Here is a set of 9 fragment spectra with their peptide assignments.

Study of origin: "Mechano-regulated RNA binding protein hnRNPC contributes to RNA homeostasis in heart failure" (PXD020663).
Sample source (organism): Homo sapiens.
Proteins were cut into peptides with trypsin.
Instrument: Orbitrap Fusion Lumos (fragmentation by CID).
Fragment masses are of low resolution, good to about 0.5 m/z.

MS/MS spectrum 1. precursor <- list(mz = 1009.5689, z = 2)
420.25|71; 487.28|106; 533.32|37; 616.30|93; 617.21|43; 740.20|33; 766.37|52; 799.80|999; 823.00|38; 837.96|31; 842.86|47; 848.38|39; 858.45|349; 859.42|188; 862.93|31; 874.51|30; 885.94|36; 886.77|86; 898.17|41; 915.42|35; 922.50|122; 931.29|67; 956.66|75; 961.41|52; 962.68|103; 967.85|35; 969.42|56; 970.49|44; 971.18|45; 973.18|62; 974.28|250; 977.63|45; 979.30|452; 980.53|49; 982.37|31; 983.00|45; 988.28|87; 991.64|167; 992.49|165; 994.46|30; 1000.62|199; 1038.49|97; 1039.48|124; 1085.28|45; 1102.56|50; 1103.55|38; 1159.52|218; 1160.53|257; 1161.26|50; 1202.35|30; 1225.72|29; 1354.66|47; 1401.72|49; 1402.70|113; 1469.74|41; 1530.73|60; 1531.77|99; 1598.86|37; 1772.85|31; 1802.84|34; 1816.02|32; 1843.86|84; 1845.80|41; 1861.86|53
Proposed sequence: (+304.21)-DIILREDLEELQAR isolated at M+1 - 99%
Assignments: b1+ at 420.25 | y4+ at 487.28 | b2+ at 533.32 | y5+ at 616.30 | y5+ M+1 at 617.21 | y13++ at 799.80 | y7+ at 858.45 | y7+ M+1 at 859.42 | b12++ at 886.77 | b13++ at 922.50 | y9+ at 1102.56 | y9+ M+1 at 1103.55 | b7+ at 1159.52 | y11-NH3+ at 1354.66 | b9+ at 1401.72 | b10+ at 1530.73

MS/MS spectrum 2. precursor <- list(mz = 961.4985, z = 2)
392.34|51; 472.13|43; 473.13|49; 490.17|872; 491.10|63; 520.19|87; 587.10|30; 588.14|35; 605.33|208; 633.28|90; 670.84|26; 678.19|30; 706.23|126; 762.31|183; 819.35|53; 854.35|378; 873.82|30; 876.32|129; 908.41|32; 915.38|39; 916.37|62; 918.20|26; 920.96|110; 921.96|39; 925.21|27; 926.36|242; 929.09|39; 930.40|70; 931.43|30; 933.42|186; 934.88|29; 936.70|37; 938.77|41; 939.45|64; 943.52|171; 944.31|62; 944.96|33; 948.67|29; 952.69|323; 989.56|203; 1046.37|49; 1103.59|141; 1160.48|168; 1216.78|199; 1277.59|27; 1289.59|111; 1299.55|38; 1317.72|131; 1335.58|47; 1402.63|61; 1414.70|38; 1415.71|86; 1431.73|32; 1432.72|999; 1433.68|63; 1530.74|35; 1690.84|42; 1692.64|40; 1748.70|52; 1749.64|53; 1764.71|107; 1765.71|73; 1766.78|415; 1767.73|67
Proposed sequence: (+304.21)-SQIENINLTN(+0.98)GSNGR - 95%
Assignments: b1+ at 392.34 | y5-H2O+ at 472.13 | y5-NH3+ at 473.13 | y5+ at 490.17 | y5+ M+1 at 491.10 | b2+ at 520.19 | y6-NH3+ at 588.14 | a3+ at 605.33 | b3+ at 633.28 | y7+ at 706.23 | b4+ at 762.31 | y8+ at 819.35 | b5+ at 876.32 | y9-H2O+ at 915.38 | y9-NH3+ at 916.37 | y9+ at 933.42 | parent-H2O++ at 952.69 | b6+ at 989.56 | y10+ at 1046.37 | b7+ at 1103.59 | y11+ at 1160.48 | b8+ at 1216.78 | y12+ at 1289.59 | b9+ at 1317.72 | y13+ at 1402.63 | b10-H2O+ at 1414.70 | b10-NH3+ at 1415.71 | b10+ at 1432.72 | b10+ M+1 at 1433.68 | y14+ at 1530.74 | b13+ at 1690.84

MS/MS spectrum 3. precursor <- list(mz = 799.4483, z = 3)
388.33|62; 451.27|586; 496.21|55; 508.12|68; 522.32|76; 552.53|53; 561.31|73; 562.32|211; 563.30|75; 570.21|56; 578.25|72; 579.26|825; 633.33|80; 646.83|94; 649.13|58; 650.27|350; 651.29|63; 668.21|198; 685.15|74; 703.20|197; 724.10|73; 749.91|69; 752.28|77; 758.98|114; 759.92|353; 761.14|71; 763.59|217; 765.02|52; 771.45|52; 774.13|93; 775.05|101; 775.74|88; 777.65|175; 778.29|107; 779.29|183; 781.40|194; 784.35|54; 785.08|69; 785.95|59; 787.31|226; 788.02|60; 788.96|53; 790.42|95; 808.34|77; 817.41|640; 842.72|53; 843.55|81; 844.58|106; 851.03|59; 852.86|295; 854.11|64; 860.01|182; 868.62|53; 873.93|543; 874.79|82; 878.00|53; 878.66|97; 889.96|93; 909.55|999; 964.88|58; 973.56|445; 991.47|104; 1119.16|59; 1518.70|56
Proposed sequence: MVLAAAGGVEHQQLLDLAQK(+304.21) - 90%
Assignments: y1+ at 451.27 | y6++ at 496.21 | y2-H2O+ at 561.31 | y2-NH3+ at 562.32 | y2-NH3+ M+1 at 563.30 | y2+ at 579.26 | y3-NH3+ at 633.33 | b13++ at 646.83 | y3+ at 650.27 | y3+ M+1 at 651.29 | y17+++ at 685.15 | b14++ at 703.20 | b9-H2O+ at 752.28 | b15++ at 759.92 | y4+ at 763.59 | b16-H2O++ at 808.34 | b16++ at 817.41 | b17++ at 873.93 | y5+ at 878.66 | b18++ at 909.55 | b19++ at 973.56 | y6+ or y16++ at 991.47 | b15+ at 1518.70

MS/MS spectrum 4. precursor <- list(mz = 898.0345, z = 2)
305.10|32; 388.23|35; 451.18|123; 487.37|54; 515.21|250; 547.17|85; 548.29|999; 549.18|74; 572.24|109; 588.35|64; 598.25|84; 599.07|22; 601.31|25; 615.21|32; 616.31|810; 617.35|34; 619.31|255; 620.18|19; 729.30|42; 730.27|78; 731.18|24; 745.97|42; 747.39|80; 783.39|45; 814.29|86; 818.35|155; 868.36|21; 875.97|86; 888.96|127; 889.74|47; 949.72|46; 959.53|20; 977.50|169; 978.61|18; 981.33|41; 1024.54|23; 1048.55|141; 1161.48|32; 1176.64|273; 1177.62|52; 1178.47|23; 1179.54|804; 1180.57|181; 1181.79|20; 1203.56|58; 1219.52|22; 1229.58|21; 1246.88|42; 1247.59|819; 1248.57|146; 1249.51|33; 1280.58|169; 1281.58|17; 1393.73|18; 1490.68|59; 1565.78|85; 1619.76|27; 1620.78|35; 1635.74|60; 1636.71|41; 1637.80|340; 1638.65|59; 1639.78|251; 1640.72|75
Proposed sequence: (+304.21)-PLTPTYAQAPK(+304.21) - 99%
Assignments: y1+ at 451.18 | a2+ at 487.37 | b2+ at 515.21 | y2+ at 548.29 | y2+ M+1 at 549.18 | a3+ at 588.35 | b3-H2O+ at 598.25 | b3-H2O+ M+1 at 599.07 | y3-H2O+ at 601.31 | b3+ at 616.31 | b3+ M+1 at 617.35 | y3+ at 619.31 | y3+ M+1 at 620.18 | y4-H2O+ at 729.30 | y4-NH3+ at 730.27 | y4-NH3+ M+1 at 731.18 | y4+ at 747.39 | b5+ at 814.29 | y5+ at 818.35 | parent-H2O++ at 888.96 | b6-H2O+ at 959.53 | b6+ at 977.50 | b6+ M+1 at 978.61 | y6+ at 981.33 | b7+ at 1048.55 | y8-H2O+ at 1161.48 | b8+ at 1176.64 | b8+ M+1 at 1177.62 | y8+ at 1179.54 | y8+ M+1 at 1180.57 | a9+ at 1219.52 | b9-H2O+ at 1229.58 | b9+ at 1247.59 | b9+ M+1 at 1248.57 | y9+ at 1280.58 | y9+ M+1 at 1281.58 | y10+ at 1393.73

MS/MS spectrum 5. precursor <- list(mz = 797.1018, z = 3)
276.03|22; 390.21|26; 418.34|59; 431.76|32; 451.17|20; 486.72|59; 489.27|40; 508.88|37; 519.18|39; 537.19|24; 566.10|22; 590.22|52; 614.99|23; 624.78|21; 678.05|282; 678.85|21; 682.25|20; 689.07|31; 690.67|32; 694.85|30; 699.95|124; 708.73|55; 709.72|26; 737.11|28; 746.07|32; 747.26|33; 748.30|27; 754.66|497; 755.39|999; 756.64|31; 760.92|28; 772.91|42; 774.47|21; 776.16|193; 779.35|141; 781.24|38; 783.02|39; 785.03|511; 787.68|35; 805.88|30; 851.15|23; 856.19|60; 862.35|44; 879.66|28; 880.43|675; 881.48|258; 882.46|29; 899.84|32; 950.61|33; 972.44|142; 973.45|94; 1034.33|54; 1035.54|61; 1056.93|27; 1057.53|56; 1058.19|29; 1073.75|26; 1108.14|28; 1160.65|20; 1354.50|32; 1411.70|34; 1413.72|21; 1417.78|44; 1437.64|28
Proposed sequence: (+304.21)-LPYTTPGPPSTPWVTNVTR isolated at M+1 - 99%
Assignments: y2+ at 276.03 | b1+ at 418.34 | y8++ at 486.72 | y4+ at 489.27 | y9++ at 537.19 | y5+ at 590.22 | b9++ at 614.99 | y12++ at 678.05 | b11-H2O++ at 699.95 | y14++ at 755.39 | b4+ at 779.35 | b5-H2O+ at 862.35 | b5+ at 880.43 | b5+ M+1 at 881.48 | b15++ at 950.61 | y8+ at 972.44 | y8+ M+1 at 973.45 | y10+ at 1160.65 | y12+ at 1354.50 | y13+ at 1411.70

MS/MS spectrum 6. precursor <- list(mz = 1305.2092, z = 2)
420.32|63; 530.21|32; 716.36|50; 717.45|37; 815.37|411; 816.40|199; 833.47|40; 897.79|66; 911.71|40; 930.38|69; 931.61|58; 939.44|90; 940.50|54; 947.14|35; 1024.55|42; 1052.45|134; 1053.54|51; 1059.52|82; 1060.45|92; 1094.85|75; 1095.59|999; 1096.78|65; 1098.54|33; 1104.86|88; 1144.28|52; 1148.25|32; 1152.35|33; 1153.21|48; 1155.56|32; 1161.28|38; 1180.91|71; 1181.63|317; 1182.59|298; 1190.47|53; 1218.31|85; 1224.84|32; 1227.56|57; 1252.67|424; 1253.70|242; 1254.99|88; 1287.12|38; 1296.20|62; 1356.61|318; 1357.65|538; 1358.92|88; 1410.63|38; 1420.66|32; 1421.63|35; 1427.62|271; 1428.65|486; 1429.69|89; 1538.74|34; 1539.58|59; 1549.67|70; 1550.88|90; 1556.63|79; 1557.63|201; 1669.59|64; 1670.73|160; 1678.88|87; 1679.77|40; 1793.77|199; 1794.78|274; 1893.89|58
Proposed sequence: (+304.21)-DSK(+304.21)LEAPAEEDVWEILR isolated at M+1 - 99%
Assignments: b1+ at 420.32 | y4+ at 530.21 | y5+ at 716.36 | y6+ at 815.37 | y6+ M+1 at 816.40 | y7+ at 930.38 | b3+ at 939.44 | b3+ M+1 at 940.50 | a4+ at 1024.55 | b4+ at 1052.45 | b4+ M+1 at 1053.54 | y8+ at 1059.52 | y16++ or b14-H2O++ at 1095.59 | b5+ at 1181.63 | b5+ M+1 at 1182.59 | b6+ at 1252.67 | b6+ M+1 at 1253.70 | y11+ at 1356.61 | y12-NH3+ at 1410.63 | b8+ at 1420.66 | b8+ M+1 at 1421.63 | y12+ at 1427.62 | y13-H2O+ at 1538.74 | y13-NH3+ at 1539.58 | b9+ at 1549.67 | y13+ at 1556.63 | b10+ at 1678.88 | b10+ M+1 at 1679.77 | b11+ at 1793.77 | b11+ M+1 at 1794.78

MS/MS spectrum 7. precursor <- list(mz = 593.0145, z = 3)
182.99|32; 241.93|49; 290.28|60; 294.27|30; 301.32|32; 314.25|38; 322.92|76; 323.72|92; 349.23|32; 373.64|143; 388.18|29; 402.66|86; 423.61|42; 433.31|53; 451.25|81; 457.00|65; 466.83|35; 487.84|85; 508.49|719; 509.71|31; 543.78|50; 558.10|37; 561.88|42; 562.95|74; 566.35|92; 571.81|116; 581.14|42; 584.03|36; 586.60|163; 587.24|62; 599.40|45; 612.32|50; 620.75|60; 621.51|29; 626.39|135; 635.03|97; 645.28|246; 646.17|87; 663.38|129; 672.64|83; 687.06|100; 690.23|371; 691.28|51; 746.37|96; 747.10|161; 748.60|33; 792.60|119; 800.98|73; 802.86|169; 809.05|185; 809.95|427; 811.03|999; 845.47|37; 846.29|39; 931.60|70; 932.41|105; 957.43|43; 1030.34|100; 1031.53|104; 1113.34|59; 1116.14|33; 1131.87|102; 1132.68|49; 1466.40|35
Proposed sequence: (+304.21)-QEQIQVTHGK(+304.21) isolated at M+1 - 99%
Assignments: y4++ at 373.64 | y1+ at 451.25 | y2+ at 508.49 | y7++ at 543.78 | b7++ at 566.35 | parent-H2O+++ at 586.60 | b8++ at 635.03 | y3+ at 645.28 | y3+ M+1 at 646.17 | b9++ or y9-H2O++ at 663.38 | y9++ at 672.64 | b3+ at 690.23 | b3+ M+1 at 691.28 | y4+ at 746.37 | y5+ at 845.47 | b5+ at 931.60 | b6+ at 1030.34

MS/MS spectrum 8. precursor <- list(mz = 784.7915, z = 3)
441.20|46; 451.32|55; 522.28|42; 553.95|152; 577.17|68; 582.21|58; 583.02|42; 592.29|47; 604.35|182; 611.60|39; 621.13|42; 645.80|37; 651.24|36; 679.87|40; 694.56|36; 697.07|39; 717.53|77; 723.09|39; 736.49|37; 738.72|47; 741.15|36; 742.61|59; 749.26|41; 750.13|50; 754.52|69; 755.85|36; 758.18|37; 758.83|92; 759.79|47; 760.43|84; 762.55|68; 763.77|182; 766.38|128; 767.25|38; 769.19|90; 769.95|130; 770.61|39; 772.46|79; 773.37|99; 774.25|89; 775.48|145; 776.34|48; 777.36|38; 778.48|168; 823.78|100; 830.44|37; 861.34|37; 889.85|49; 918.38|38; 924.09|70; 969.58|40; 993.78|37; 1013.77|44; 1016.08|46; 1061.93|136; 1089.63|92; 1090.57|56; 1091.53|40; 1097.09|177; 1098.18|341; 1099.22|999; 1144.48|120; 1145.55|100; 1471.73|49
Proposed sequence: (+304.21)-GK(+304.21)SPQTPELVEALAFR isolated at M+1 - 99%
Assignments: b5++ at 553.95 | b6++ at 604.35 | b8++ at 717.53 | a2+ at 766.38 | parent-H2O+++ at 778.48 | b10++ at 823.78 | y10+ at 1144.48 | y10+ M+1 at 1145.55

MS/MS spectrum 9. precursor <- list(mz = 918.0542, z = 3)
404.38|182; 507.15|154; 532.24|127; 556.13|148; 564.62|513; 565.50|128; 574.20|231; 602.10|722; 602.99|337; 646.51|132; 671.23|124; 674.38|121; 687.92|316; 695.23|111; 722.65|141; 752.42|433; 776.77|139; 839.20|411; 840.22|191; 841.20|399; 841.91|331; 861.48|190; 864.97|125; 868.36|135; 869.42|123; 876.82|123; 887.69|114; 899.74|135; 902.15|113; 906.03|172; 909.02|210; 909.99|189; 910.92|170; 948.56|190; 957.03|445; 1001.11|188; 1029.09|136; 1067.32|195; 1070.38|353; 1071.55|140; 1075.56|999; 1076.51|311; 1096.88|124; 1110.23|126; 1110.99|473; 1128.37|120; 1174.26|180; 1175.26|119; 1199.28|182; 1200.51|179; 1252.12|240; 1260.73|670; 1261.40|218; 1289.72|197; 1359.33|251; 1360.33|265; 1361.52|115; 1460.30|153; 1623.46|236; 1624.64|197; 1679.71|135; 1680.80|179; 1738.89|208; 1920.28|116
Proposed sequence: (+304.21)-C(+57.02)HPGTGVDYTC(+57.02)EC(+57.02)ASGYQGDGR isolated at M+1 - 99%
Assignments: b7++ at 507.15 | y5+ at 532.24 | b8++ at 564.62 | a2+ at 574.20 | b2+ at 602.10 | b2+ M+1 at 602.99 | b9++ at 646.51 | a3+ or y12-H2O++ at 671.23 | y6+ at 695.23 | y7+ at 752.42 | b11++ at 776.77 | y8+ at 839.20 | y8+ M+1 at 840.22 | b12++ at 841.20 | b14++ at 957.03 | b16++ at 1029.09 | y10+ at 1070.38 | y10+ M+1 at 1071.55 | y20++ at 1075.56 | b8+ at 1128.37 | b18++ at 1174.26 | y11+ at 1199.28 | b20++ at 1260.73 | y12+ at 1359.33 | y12+ M+1 at 1360.33 | y13+ at 1460.30 | y14+ at 1623.46 | y14+ M+1 at 1624.64